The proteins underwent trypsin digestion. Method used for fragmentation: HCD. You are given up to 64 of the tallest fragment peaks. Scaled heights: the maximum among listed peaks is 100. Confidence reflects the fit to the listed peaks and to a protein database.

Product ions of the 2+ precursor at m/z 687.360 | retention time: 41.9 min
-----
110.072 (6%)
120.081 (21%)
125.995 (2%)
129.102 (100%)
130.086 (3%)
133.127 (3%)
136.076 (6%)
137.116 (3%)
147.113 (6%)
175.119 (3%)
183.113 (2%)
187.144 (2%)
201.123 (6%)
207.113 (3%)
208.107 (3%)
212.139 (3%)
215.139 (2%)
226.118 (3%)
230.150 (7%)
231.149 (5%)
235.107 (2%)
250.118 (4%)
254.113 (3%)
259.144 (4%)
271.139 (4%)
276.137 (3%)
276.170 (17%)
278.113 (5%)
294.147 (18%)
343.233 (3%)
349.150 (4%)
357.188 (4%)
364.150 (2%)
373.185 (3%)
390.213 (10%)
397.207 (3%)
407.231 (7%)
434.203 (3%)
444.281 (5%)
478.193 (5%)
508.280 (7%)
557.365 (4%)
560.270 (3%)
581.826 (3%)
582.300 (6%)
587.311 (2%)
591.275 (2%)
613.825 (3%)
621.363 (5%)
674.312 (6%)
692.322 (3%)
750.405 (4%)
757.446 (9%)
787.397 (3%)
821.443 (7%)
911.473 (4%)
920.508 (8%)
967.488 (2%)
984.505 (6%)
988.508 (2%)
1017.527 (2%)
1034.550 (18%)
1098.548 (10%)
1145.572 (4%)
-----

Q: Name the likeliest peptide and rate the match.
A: FKNYAELTIM[Oxidation]K
Est. probability: 99%

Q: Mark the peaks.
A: {"147.113": "y1", "294.147": "y2", "407.231": "y3", "508.280": "y4", "621.363": "y5", "750.405": "y6", "821.443": "y7", "984.505": "y8", "1098.548": "y9", "613.825": "y10^2+", "276.170": "b2", "390.213": "b3", "967.488": "b8", "129.102": "y1-H2O", "130.086": "y1-NH3", "230.150": "y2-CH4SO", "276.137": "y2-H2O", "343.233": "y3-CH4SO", "444.281": "y4-CH4SO", "557.365": "y5-CH4SO", "757.446": "y7-CH4SO", "920.508": "y8-CH4SO", "1034.550": "y9-CH4SO", "581.826": "y10-CH4SO^2+", "259.144": "b2-NH3", "373.185": "b3-NH3", "349.150": "int NYA", "364.150": "int YAE", "478.193": "int NYAE", "120.081": "imm. F", "136.076": "imm. Y"}

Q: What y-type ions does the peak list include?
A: y1, y2, y3, y4, y5, y6, y7, y8, y9 and y10.

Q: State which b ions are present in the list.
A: b2, b3 and b8.

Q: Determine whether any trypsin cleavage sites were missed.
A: Total missed: 1 (after K2).

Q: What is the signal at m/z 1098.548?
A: m/z 1098.548 is due to y9, that is, the last 9 residues (NYAELTIMK), charge 1+.